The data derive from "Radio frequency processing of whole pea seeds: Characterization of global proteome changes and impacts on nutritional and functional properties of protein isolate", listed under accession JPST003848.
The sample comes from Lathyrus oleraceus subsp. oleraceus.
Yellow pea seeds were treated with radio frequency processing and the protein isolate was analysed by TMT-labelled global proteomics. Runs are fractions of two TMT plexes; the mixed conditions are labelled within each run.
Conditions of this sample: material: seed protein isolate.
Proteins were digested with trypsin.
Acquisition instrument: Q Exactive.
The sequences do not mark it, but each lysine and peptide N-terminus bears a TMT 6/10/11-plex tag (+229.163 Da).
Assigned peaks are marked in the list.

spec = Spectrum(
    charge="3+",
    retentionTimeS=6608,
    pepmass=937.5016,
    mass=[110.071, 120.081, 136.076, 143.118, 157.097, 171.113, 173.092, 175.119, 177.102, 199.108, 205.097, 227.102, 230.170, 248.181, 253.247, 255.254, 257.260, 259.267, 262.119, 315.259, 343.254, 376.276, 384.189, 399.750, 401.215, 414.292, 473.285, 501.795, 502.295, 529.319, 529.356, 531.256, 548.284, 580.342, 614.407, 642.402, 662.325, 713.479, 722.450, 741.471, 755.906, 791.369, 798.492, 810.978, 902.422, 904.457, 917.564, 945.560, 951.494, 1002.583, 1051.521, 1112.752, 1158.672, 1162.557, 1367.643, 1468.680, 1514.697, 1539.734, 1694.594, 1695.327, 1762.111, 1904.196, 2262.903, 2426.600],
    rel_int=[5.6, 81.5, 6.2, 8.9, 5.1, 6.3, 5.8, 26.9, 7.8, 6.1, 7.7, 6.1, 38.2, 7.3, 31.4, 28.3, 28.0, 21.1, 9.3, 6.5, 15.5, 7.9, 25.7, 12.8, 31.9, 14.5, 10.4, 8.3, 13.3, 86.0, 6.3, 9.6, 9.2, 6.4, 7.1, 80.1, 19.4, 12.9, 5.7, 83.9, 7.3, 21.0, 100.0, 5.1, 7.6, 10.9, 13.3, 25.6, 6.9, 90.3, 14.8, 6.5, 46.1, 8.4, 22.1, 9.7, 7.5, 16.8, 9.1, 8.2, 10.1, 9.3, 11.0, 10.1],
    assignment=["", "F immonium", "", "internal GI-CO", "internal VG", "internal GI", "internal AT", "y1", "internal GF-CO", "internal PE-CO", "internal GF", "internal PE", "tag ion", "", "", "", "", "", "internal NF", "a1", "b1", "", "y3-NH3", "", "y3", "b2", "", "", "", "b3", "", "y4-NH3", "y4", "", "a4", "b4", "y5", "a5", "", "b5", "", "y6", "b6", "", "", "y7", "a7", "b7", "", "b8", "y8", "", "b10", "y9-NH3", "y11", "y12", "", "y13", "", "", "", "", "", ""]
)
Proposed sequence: LADLVGFGVGIATGMQFIENFPER
Certainty: confident
Mods: only the fixed ones
Elemental formula: C126[13C]4H201N30[15N]O36S
Error: +5.5 ppm
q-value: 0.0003
From protein: Peroxisomal fatty acid beta-oxidation multifunctional protein mfp2 (KIW84_014301, A0A9D5GZ09)
Position in protein: 535-558
Species: Pisum sativum
Measured neutral mass: 2809.483 Da
Order not shown by the fragments: V9-G10, G14-Q16, P22-E23